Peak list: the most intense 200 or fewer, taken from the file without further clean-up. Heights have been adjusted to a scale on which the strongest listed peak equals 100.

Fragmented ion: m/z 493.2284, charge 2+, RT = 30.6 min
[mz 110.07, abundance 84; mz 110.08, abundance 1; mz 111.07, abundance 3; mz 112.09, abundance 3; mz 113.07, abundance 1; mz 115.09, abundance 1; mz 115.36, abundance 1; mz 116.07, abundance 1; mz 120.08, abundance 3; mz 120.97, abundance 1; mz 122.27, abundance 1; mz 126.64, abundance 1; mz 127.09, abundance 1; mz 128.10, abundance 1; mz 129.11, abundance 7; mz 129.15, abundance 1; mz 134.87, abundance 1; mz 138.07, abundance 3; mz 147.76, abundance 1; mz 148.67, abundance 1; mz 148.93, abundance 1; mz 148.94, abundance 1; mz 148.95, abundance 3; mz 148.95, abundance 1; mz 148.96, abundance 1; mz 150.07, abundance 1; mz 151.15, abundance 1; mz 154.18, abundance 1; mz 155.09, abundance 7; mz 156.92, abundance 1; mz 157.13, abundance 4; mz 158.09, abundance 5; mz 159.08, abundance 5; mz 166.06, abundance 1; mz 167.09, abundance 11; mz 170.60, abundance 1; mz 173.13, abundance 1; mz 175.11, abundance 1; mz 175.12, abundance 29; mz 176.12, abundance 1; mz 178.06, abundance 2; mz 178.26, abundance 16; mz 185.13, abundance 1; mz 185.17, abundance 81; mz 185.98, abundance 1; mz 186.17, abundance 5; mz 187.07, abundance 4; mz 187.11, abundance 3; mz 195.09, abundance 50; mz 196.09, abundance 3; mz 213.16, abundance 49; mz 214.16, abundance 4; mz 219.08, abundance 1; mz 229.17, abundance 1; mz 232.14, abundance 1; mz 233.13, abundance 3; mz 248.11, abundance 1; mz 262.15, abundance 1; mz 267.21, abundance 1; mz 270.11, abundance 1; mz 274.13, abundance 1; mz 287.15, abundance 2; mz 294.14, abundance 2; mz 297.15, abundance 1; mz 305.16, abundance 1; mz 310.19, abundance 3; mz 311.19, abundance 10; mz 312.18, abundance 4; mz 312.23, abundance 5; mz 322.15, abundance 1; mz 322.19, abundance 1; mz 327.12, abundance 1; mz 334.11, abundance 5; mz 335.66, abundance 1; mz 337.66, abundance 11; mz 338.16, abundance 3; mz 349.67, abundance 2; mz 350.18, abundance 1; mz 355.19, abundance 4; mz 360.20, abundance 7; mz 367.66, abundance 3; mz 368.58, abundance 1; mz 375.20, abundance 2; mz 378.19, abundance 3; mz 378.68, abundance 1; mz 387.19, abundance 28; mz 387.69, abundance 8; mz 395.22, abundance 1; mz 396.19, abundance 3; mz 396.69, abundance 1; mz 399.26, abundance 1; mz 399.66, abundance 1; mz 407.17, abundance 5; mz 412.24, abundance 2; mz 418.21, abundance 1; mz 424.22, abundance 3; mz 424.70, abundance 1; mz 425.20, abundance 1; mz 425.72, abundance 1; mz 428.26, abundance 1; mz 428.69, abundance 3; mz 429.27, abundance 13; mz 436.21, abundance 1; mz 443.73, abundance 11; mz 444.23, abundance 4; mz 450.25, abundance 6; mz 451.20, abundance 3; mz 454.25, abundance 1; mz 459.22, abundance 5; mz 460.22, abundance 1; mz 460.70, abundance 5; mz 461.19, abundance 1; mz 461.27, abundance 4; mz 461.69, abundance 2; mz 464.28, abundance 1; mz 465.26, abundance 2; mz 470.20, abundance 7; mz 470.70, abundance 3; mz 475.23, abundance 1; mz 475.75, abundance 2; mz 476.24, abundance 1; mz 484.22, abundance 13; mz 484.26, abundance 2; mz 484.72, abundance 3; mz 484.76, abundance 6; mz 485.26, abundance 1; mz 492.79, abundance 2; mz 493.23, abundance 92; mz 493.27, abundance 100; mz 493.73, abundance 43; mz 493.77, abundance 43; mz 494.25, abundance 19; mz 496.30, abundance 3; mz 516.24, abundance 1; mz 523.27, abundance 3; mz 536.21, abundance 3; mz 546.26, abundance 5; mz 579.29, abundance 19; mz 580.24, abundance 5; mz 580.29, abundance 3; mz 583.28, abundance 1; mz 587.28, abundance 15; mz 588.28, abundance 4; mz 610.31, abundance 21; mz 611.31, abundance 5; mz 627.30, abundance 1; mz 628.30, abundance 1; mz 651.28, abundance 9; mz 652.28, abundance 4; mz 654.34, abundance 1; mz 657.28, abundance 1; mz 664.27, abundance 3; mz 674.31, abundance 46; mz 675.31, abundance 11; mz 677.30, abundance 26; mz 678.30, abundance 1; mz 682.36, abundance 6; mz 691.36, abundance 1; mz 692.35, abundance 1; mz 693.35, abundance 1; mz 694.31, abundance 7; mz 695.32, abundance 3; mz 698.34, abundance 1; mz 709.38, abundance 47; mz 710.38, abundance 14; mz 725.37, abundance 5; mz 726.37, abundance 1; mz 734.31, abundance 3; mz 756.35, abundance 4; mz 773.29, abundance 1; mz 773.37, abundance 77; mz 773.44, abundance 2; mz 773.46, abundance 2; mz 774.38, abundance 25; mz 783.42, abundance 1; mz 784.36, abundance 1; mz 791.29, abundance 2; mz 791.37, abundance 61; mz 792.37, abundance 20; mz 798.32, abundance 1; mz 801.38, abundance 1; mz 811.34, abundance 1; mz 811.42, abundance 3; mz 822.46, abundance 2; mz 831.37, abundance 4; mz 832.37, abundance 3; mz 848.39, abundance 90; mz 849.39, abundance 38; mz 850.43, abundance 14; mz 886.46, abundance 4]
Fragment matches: y1 at 175.12 | y2 at 322.19 | y3 at 450.25 | y4 at 579.29 | y5 at 694.31 | y6 at 791.37 | y6++ at 396.19 | y7 at 848.39 | y7++ at 424.70 | b2 at 195.09 | b4 at 407.17 | b5 at 536.21 | b6 at 664.27 | b7 at 811.34 | y1-NH3 at 158.09 | y2-NH3 at 305.16 | y7-NH3 at 831.37 | b3-H2O at 274.13 | a2 at 167.09 | precursor-H2O++ at 484.22 | precursor++ at 493.23 | GPD internal at 270.11 | H immonium at 110.07 | R-NH3 immonium at 112.09 | F immonium at 120.08 | H immonium M+1 at 111.07 | y1 M+1 at 176.12 | b2 M+1 at 196.09 | y6++ M+1 at 396.69 | y7++ M+1 at 425.20 | precursor-H2O++ M+1 at 484.72 | precursor++ M+1 at 493.73 | y4 M+1 at 580.29 | y5 M+1 at 695.32 | y6 M+1 at 792.37 | y7-NH3 M+1 at 832.37 | y7 M+1 at 849.39
Proposed sequence: HGPDEQFR (confidence 99%)
Modified residues: none
Monoisotopic mass: 984.4413 Da
Explained intensity: 39%
Backbone bonds with an ion: 7 of 7
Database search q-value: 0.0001
Order not fixed by the main ion series: none

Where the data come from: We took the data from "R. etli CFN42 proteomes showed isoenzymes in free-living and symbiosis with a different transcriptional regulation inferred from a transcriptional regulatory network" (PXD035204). Source organism: Rhizobium etli CFN 42. Experimental condition: strain: CFN42; material: free-living cells; setting: free-living culture; time: 6 h growth; medium: minimal medium with ammonium chloride and succinate. The enzyme used for digestion was trypsin. Spectra were acquired by HCD fragmentation; the instrument was LTQ.